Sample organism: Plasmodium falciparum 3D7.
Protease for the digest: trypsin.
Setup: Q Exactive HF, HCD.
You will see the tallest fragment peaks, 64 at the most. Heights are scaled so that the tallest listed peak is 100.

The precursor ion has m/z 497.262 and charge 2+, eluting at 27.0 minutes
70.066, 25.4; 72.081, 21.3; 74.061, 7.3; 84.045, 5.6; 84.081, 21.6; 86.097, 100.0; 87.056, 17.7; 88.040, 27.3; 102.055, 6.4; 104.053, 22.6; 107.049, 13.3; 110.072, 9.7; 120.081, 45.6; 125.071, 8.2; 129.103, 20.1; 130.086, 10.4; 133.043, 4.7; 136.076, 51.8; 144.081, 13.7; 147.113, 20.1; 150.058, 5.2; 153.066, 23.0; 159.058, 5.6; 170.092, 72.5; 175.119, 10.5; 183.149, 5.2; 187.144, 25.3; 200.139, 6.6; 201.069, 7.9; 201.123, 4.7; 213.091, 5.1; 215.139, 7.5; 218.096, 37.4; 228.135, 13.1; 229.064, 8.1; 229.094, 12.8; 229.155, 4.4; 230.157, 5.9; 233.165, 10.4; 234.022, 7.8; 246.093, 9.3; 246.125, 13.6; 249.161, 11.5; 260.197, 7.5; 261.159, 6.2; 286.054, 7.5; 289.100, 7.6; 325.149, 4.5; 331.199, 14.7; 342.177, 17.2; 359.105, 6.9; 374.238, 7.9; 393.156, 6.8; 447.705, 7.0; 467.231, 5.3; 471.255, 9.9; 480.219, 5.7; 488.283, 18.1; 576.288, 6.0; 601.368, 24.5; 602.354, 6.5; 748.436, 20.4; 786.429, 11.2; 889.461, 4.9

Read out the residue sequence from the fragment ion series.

The precursor appears at m/z 497.262 with charge 2+; its neutral mass is 992.509 Da.

The y ions, taken from the C-terminus, build up from water plus a proton (19.018):
y1 147.113: +128.095 = K
y2 260.197: +113.084 = L/I
y3 374.238: +114.041 = N
y4 488.283: +114.045 = N
y5 601.368: +113.085 = L/I
y6 748.436: +147.068 = F
Last y ion to whole peptide (MH+): 245.08 = perhaps M + N (order unknown)

b series, read from the N-terminus, beginning at a proton (1.007):
b2 246.093: +245.086 = perhaps M + N (order unknown)
b3 393.156: +147.063 = F

The steps fix (245.086 Da)FLNNLK, where a mass stands for residues that they leave open. Any L could be I.

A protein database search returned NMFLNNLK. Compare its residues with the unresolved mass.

The gap of 245.086 is NM, calculated 245.083.
Peptide mass: 992.511 Da (calculated).

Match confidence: 0.99
What each peak is: 84.081 -> Imm-K-17 | 86.097 -> Imm-L/I | 87.056 -> a1 | 104.053 -> Imm-M | 120.081 -> Imm-F | 129.103 -> y1-18 | 130.086 -> y1-17 | 147.113 -> y1 | 218.096 -> a2 | 229.064 -> b2-17 | 246.093 -> b2 | 260.197 -> y2 | 342.177 -> int(LNN) | 374.238 -> y3 | 393.156 -> b3 | 471.255 -> y4-17 | 488.283 -> y4 | 601.368 -> y5 | 748.436 -> y6